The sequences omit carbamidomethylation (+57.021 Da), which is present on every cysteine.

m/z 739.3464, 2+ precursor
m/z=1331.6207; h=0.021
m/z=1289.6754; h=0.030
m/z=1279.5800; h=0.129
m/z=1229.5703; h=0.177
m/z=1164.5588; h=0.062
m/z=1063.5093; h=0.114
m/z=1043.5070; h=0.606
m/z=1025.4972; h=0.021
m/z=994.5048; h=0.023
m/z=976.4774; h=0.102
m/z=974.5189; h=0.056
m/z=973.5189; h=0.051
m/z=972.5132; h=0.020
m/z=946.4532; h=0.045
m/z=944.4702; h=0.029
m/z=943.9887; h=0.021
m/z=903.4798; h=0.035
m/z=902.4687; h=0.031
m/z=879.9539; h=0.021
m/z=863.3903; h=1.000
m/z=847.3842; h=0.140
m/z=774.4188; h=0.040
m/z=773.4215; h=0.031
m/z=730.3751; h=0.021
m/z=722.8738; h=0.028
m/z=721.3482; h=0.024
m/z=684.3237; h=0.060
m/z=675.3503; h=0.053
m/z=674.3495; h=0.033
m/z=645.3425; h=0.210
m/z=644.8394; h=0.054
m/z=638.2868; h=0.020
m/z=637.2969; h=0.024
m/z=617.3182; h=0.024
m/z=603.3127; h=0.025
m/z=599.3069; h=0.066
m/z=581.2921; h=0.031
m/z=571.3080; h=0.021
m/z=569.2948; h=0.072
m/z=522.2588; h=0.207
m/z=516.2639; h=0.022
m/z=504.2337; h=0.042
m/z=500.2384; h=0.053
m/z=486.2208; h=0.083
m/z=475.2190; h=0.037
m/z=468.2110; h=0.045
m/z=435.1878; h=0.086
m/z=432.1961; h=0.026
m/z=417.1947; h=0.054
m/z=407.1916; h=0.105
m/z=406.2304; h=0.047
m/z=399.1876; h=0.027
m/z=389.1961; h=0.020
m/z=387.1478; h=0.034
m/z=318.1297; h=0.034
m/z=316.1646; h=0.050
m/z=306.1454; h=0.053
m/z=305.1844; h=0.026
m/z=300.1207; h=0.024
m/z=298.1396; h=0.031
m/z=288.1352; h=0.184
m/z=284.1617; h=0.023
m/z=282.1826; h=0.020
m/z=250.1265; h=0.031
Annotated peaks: 305.18 -> y3 | 406.23 -> y4 | 569.29 -> y5 | 684.32 -> y6 | 847.38 -> y7 | 946.45 -> y8 | 1043.51 -> y9 | 522.26 -> y9^2 | 1229.57 -> y11 | 306.15 -> b3 | 435.19 -> b4 | 1025.50 -> y9-H2O | 288.14 -> b3-H2O | 407.19 -> a4 | 475.22 -> internal PVYD | 638.29 -> internal PVYDY
ID: FTGEPVYDYTSAK 99%
Mods: none
Formula: C68H96N14O23
Monoisotopic mass: 1476.6773 Da
Precursor mass error: +0.7 ppm
Intensity explained: 38%
Bonds covered: 9 of 12
Organism: Myxococcus xanthus
Order not fixed by the main ion series: F1-T2, S11-K13

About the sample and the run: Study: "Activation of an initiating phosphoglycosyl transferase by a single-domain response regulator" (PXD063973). The biological source of the sample is Myxococcus xanthus DK 1622. Cells grown exponentially in 1% CTT broth; whole-cell SLS lysis, trypsin digest and DIA, or biotin labelling, streptavidin pull-down and on-bead digest with DDA; nanoLC C18, Orbitrap Exploris 480, HCD. Conditions of this sample: strain: DK1622 background; material: cells. The proteins had been digested by trypsin. Acquisition details: instrument Orbitrap Exploris 480, fragmentation HCD.